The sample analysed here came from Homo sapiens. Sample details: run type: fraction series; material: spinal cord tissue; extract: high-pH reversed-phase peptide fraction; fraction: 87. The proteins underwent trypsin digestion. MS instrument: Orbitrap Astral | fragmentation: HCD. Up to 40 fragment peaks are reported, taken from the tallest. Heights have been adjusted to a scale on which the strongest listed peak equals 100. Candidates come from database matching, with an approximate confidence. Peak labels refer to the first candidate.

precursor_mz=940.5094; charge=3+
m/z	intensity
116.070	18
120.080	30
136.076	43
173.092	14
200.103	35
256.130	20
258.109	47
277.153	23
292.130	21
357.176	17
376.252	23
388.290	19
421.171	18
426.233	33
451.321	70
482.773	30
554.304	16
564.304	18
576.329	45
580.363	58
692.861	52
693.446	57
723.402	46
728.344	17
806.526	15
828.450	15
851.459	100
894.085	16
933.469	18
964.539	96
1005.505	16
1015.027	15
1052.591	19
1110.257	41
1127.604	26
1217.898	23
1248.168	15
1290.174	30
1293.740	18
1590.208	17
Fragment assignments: y1 +K(tmtpro) (451.32) | y2 +E (580.36) | y3 +L (693.45) | y4 +L (806.53) | y6 +DM (1052.59) | y8 +QL (1293.74) | b1 +(tmtpro)-A (376.25) | b3 +EA (576.33) | b4 +F (723.40) | b5 +Q (851.46) | b6 +L (964.54) | b7 +Y (1127.60) | internal-AQ (200.10) | internal-QE (258.11) | internal-LY (277.15) | internal-YQ (292.13) | internal-QLD (357.18) | internal-YQE (421.17) | immonium F (120.08) | immonium Y (136.08)
Potential peptides:
- (tmtpro)-AEAFQLYQEAAQLDMLLEK(tmtpro) [near certain]
Error: -0.3 ppm | Matched intensity: 65% | Backbone bonds with an ion: 12 of 18 | Neutral mass: 2818.506 Da | Stretches of unproven order: E2-A3, Q8-A11, Q12-L13, D14-M15